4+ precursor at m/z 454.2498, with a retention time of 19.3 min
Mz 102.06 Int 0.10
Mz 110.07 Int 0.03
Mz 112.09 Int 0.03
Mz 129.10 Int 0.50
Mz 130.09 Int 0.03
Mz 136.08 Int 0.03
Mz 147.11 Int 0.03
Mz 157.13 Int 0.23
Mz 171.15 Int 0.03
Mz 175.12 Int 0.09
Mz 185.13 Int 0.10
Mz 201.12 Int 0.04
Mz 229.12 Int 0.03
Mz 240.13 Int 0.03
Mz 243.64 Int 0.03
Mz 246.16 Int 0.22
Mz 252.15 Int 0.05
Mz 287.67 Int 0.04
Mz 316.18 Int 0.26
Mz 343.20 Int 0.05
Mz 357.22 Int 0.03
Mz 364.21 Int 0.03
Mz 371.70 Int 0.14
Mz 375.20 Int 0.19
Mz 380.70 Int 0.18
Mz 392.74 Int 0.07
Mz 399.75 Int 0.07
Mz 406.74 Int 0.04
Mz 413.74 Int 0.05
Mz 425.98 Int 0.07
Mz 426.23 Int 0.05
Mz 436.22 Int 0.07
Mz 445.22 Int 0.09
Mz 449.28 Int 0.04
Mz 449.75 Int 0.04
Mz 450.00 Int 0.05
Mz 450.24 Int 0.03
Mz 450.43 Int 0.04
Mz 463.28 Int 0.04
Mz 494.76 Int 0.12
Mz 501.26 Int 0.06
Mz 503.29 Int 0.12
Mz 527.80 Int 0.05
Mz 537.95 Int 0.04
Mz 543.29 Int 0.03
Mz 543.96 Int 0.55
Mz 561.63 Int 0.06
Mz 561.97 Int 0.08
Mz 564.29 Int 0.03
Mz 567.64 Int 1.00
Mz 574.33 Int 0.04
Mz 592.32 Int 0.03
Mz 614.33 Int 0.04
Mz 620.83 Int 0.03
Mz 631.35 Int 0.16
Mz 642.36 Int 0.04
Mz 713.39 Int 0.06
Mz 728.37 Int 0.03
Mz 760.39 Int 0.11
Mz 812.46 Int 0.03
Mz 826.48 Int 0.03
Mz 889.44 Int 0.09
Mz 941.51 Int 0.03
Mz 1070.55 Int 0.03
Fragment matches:
mz,ion
175.12,y1 +R
246.16,y2 +A
375.20,y3 +E
503.29,y4 +K
252.15,y4++
574.33,y5 +A
287.67,y5++
631.35,y6 +G
316.18,y6++
760.39,y7 +E
380.70,y7++
889.44,y8 +E
445.22,y8++
494.76,y9++ +V
501.26,y13+++
543.96,y14+++ +K
567.64,y15+++ +A
425.98,y15++++
185.13,b2 +LA
364.21,b6++
826.48,b7 +V
413.74,b7++
463.28,b8++ +V
527.80,b9++ +E
592.32,b10++ +E
620.83,b11++ +G
243.64,y4-NH3++
614.33,y6-NH3
371.70,y7-H2O++
436.22,y8-H2O++
1070.55,y10-NH3
157.13,a2
449.75,parent-H2O++++
450.00,parent-NH3++++
201.12,int EV-CO
229.12,int EV
543.29,int KREE
102.06,E immonium
112.09,R-NH3 immonium
426.23,y15++++ M+1
Possible identities:
  LAKREEVVEEGAKEAR (0.99)
Molecular formula: C76H132N24O27; Calculated monoisotopic mass: 1812.9694 Da; Bonds covered: 13 of 15

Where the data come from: The sample was sourced from Homo sapiens. Experimental condition: strain: K562; material: cytoplasmic fraction; extract: total protein; method: nanoLC-MS/MS Q Exactive Plus, data-dependent. Digestion: trypsin. Fragmented using HCD.